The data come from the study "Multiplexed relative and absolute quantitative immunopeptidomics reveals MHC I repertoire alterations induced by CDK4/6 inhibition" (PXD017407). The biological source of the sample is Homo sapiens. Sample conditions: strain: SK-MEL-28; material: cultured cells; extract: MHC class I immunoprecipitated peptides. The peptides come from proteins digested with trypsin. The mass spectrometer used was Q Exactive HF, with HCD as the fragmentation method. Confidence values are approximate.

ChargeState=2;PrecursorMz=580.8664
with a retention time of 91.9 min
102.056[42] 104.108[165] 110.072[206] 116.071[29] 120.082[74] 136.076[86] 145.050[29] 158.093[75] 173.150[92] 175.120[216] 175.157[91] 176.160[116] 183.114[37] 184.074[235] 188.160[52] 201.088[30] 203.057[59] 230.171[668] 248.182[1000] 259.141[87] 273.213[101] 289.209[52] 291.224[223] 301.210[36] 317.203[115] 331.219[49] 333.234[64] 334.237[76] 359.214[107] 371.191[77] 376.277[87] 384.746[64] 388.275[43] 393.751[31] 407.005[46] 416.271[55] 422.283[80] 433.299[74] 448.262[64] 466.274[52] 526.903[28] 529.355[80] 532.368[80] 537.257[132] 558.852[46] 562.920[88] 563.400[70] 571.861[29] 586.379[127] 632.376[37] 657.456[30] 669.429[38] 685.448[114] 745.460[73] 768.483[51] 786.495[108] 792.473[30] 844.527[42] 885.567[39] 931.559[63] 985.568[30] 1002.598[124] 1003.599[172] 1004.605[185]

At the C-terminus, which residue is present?
Residue: arginine (R).

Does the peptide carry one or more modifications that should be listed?
Yes - a TMT 6/10/11-plex tag on the N-terminus.

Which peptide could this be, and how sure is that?
[+229.1629]-SVLGVTVTR (0.99)

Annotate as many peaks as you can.
175.120  y1
632.376  y6
745.460  y7
844.527  y8
317.203  b1
416.271  b2
529.355  b3
586.379  b4
685.448  b5
786.495  b6
885.567  b7
158.093  y1-NH3
259.141  y2-NH3
768.483  b6-H2O
289.209  a1
388.275  a2
657.456  a5
571.861  precursor-H2O++
230.171  tag ion

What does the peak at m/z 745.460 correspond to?
The peak at m/z 745.460 is y7: the last 7 residues (LGVTVTR), charge 1+.

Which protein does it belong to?
Disco-interacting protein 2 homolog C (DIP2C, Q9Y2E4), residues 506 to 514.